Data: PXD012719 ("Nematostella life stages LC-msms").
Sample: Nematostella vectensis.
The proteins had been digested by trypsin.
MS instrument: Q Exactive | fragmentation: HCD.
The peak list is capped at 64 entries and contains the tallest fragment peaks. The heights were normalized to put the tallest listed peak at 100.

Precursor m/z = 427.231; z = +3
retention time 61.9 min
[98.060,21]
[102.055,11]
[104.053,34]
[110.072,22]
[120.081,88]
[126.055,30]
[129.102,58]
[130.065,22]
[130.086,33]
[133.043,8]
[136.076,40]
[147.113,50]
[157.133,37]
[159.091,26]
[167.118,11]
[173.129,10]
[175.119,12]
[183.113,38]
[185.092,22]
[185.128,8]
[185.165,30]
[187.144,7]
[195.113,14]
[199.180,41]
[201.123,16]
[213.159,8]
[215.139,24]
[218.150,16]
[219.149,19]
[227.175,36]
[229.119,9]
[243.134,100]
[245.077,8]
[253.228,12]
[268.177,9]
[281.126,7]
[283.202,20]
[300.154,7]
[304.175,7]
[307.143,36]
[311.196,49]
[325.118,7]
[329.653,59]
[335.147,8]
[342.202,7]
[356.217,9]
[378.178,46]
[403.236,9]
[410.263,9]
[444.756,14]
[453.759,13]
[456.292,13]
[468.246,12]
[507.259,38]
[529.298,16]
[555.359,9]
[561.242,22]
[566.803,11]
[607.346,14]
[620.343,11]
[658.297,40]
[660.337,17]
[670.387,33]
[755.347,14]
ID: KAVTEMLSIC[+57.0215]K (almost certain, 99%)
Modifications: carbamidomethylation on C10
Matched intensity: 24%
Cleavages seen: 5 of 10
Order not fixed by the main ion series: K1-E5, S8-I9
Peak annotations: y1 (147.113), y2 (307.143), y4 (507.259), y5 (620.343), b5 (529.298), b6 (660.337), y1-H2O (129.102), y1-NH3 (130.086), b2-NH3 (183.113), imm. E (102.055), imm. M (104.053), imm. C(cam) (133.043)